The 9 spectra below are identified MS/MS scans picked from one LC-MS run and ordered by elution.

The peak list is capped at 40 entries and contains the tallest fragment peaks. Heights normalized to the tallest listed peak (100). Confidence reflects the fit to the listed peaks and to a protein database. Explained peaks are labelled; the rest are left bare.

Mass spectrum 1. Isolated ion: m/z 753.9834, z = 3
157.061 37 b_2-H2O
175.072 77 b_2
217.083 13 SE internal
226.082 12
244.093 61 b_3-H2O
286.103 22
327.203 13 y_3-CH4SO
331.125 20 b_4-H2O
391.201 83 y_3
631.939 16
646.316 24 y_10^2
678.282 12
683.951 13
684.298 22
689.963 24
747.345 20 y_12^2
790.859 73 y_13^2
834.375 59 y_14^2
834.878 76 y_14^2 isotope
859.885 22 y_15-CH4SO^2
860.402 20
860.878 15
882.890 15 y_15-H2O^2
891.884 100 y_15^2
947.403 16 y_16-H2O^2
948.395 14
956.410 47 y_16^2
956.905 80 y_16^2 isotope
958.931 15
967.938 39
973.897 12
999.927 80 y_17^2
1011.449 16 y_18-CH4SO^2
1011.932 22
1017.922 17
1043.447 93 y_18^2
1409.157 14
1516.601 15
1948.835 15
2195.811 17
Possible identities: {"SSSSEDSSSDEEEEQKKPM[Oxidation]K": "fairly high, 90%"}

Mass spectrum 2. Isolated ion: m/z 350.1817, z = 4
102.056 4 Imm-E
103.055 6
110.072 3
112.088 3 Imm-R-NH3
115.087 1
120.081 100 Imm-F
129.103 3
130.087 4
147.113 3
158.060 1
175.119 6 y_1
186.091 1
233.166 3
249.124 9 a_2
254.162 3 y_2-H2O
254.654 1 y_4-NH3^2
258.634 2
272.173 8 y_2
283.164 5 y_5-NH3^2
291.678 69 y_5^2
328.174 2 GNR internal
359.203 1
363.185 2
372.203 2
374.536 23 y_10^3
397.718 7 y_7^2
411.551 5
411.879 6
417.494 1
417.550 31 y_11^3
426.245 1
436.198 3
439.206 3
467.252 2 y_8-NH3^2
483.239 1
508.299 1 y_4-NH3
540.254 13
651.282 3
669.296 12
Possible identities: {"FEGNRPDGPRPR": "high, 99%"}

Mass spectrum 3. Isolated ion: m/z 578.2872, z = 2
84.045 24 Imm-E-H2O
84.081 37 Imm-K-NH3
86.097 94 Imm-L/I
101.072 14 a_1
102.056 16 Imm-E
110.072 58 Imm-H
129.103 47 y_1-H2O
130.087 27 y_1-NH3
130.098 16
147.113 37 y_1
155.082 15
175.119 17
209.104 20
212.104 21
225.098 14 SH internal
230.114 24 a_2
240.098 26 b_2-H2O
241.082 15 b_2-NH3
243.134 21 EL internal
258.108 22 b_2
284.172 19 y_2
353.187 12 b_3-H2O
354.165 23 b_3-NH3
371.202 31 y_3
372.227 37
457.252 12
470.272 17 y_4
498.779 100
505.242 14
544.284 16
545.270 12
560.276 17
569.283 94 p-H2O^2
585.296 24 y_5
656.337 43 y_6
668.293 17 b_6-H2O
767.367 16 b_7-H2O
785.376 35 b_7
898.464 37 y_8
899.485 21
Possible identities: {"QELEADVSHK": "high, 99%"}

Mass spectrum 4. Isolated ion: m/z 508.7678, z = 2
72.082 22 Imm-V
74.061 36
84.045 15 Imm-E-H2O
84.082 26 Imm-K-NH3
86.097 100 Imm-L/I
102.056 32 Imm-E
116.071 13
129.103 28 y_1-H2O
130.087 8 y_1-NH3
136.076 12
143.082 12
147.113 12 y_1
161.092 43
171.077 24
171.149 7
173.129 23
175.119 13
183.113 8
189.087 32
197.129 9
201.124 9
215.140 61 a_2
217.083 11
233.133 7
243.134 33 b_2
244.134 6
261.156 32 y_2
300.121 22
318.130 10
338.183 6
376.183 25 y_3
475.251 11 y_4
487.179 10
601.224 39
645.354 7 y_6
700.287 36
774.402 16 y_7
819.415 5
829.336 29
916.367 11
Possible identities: {"LEEGLVN[Deamidated]NK": "fairly high, 95%"}

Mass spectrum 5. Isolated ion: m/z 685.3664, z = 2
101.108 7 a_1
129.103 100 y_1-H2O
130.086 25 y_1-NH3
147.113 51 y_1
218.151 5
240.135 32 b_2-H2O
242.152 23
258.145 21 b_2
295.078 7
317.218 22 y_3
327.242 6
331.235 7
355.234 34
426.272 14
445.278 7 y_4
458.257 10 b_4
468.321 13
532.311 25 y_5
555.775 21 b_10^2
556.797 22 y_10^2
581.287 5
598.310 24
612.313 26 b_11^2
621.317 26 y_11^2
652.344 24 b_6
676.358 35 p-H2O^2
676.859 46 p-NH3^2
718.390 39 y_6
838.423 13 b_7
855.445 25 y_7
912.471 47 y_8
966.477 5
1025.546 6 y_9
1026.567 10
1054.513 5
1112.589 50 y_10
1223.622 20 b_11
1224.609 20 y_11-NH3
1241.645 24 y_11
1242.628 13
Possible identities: {"KESLGHWSQGLK": "high, 99%"}

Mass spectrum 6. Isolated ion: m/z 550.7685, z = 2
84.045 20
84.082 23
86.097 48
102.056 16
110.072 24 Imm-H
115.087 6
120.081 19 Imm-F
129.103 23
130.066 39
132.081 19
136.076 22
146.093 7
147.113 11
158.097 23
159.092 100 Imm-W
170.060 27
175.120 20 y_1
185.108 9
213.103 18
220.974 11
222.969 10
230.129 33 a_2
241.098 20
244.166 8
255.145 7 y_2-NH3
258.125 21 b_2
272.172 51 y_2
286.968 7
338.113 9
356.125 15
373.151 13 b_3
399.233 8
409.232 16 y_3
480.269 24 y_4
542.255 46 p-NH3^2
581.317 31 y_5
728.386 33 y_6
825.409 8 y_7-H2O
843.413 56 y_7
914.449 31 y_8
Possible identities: {"WADFTAHPR": "high, 99%"}

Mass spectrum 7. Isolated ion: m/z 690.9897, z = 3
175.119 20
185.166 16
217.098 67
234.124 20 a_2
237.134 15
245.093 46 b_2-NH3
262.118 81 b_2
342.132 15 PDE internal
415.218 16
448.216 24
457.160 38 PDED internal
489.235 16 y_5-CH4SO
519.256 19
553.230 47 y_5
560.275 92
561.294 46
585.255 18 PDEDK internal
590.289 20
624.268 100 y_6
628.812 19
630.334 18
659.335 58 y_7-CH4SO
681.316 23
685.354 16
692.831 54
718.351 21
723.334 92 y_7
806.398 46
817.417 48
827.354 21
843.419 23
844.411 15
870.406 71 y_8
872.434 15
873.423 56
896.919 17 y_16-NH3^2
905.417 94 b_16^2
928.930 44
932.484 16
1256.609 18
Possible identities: {"FNPDEDKQNLFVAGM[Oxidation]SDK": "fairly high, 90%"}

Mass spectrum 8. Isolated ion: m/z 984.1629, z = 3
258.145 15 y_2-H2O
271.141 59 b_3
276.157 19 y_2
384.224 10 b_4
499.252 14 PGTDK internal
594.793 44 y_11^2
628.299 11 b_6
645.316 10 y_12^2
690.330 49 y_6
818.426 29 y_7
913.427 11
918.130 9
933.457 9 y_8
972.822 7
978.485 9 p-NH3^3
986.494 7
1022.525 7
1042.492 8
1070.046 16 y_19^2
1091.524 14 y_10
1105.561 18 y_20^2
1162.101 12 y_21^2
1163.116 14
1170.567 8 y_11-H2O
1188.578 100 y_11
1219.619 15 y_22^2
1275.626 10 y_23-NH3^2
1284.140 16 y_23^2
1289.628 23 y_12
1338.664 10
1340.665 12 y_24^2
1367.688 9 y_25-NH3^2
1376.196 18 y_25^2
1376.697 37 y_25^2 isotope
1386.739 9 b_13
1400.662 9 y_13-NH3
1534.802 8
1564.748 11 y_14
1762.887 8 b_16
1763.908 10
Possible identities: {"AQALEDLAGFKELFQTPGTDKPTTDEK": "high, 99%"}

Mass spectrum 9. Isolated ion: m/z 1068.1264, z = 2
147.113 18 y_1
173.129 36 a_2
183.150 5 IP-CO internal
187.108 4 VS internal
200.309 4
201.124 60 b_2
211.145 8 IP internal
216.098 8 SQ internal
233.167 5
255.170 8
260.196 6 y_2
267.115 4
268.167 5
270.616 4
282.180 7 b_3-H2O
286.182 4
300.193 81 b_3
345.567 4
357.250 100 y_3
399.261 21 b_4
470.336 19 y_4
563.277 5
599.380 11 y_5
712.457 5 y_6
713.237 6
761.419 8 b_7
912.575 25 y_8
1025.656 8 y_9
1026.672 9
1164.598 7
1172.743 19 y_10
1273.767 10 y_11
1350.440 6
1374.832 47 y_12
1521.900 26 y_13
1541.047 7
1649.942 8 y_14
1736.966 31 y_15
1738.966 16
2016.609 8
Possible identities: {"SLVVSQFTTFLSLIEIPLK": "high, 99%"}

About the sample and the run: This sample is of Homo sapiens origin. Recorded for this sample: treatment: SP1 motif DNA; method: label-free; digestion: trypsin and LysC. Protein digestion was performed with trypsin. These are HCD spectra.